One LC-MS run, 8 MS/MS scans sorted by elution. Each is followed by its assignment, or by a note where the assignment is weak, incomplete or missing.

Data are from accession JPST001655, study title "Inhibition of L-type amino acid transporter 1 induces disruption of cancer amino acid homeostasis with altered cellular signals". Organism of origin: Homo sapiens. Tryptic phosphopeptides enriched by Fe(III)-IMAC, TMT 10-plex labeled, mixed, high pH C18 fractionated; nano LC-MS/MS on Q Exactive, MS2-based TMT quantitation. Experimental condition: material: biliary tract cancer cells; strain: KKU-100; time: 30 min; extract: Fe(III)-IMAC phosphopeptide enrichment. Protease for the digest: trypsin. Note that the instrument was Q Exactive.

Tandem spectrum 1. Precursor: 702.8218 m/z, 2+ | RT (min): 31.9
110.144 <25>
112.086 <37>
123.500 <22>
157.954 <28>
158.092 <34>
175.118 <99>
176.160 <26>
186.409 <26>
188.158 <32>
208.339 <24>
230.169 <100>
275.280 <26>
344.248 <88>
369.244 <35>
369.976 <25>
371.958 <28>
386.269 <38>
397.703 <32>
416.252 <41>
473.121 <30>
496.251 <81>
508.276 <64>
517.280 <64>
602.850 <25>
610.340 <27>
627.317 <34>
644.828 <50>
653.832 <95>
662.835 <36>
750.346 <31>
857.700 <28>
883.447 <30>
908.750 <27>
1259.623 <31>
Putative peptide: not identified

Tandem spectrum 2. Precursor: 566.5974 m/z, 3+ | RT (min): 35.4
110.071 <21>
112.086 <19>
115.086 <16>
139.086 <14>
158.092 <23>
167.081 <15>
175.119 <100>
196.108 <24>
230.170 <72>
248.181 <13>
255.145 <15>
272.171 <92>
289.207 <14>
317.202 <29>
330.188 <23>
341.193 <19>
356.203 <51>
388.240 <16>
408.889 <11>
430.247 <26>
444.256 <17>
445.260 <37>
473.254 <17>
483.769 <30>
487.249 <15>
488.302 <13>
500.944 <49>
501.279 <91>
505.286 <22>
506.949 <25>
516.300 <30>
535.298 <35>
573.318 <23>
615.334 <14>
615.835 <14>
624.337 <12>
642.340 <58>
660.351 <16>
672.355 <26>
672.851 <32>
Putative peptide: unknown

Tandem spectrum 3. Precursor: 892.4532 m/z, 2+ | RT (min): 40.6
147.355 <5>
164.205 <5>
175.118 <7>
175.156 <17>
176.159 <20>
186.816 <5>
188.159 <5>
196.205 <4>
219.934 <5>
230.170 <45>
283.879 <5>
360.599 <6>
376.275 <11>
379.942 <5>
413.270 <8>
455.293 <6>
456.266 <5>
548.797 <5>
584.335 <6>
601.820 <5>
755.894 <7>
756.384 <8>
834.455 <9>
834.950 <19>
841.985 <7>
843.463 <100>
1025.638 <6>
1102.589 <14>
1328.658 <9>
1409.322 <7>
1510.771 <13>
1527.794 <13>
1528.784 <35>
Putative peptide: no peptide assigned

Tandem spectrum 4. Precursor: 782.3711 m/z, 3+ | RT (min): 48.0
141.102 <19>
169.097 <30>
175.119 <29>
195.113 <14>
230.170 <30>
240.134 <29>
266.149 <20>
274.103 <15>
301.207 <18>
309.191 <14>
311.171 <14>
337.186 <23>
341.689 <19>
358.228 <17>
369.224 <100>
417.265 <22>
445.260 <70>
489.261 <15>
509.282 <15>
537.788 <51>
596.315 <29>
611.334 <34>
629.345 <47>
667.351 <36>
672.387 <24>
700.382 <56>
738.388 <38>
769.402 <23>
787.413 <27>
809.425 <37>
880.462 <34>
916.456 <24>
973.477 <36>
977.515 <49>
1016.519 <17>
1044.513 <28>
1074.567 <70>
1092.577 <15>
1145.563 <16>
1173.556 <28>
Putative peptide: not identified

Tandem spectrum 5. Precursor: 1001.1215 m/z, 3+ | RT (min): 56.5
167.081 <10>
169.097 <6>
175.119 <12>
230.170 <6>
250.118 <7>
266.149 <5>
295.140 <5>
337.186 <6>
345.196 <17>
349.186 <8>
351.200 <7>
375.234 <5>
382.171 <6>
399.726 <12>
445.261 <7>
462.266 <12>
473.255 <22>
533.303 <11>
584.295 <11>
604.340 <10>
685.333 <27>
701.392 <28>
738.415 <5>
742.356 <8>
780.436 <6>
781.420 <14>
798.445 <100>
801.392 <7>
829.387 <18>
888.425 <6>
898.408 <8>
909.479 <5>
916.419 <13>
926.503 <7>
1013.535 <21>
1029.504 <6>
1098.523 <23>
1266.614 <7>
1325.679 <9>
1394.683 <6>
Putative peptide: no reliable match

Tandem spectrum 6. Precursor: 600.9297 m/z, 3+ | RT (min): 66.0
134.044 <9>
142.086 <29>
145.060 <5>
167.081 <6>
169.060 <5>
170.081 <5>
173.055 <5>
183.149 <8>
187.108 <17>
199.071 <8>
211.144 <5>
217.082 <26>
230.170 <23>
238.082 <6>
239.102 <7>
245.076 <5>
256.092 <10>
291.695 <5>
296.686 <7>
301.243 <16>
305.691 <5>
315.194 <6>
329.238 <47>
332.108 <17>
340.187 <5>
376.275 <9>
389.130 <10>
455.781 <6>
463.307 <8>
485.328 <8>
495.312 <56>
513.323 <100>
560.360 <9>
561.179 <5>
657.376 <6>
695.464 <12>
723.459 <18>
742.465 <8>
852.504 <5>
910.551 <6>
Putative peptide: unknown

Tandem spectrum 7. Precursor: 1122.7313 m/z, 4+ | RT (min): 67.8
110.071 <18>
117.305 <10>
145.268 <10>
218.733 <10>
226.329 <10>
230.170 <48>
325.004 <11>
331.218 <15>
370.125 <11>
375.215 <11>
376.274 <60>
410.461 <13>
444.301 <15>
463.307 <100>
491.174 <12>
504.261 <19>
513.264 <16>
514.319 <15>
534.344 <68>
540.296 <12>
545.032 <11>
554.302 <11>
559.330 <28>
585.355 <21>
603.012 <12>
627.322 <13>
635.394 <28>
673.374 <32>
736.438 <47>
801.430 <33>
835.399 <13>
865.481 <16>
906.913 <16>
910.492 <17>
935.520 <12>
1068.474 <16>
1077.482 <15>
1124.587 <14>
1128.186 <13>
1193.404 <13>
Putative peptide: unassigned

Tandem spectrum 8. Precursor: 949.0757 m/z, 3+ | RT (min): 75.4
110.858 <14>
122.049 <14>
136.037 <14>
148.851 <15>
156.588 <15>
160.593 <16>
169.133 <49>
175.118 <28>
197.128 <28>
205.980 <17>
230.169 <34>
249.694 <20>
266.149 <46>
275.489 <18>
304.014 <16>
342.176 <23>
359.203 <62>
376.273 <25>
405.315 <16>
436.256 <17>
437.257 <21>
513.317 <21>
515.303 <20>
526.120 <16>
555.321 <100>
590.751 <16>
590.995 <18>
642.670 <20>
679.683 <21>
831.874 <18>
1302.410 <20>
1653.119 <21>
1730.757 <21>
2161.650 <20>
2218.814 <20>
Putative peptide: not identified